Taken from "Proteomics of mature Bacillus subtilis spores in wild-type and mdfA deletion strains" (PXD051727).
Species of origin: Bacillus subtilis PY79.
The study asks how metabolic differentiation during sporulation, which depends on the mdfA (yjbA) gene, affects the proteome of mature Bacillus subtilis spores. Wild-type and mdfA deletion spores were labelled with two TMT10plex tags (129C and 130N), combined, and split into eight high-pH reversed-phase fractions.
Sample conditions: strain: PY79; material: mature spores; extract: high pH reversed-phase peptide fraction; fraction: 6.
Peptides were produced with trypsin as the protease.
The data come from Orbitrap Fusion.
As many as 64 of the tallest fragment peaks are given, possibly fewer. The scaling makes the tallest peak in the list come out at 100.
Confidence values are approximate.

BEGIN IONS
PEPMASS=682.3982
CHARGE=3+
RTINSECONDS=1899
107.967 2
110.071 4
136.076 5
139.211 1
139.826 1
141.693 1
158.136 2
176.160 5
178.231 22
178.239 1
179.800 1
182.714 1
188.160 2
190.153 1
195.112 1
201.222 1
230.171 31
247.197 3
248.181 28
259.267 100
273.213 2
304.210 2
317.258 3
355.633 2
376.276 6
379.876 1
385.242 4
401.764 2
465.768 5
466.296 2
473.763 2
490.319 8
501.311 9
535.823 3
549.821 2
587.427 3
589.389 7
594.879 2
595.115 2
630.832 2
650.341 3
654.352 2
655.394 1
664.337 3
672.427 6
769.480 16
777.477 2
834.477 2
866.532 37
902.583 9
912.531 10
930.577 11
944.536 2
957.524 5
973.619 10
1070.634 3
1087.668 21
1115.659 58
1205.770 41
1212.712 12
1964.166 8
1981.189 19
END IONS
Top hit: [TMT6plex]-ASK[TMT6plex]GQANPPM[Oxidation]VNK[TMT6plex]
Match probability: 99%
Mods: a TMT 6/10/11-plex tag on the N-terminus, a TMT 6/10/11-plex tag on K3, oxidation on M10 and a TMT 6/10/11-plex tag on K13
Error: +1.0 ppm
Species: Bacillus subtilis
Fragment ions: {"230.171": "intact tag", "273.213": "a1+", "376.276": "y1+", "401.764": "b4++", "465.768": "y6++", "490.319": "y2+", "501.311": "b6++", "549.821": "b7-NH3++", "589.389": "y3+", "672.427": "y4-CH4SO+", "769.480": "y5-CH4SO+", "866.532": "y6-CH4SO+", "902.583": "a5+", "930.577": "b5+", "1087.668": "a7+", "1115.659": "b7+", "1212.712": "b8+"}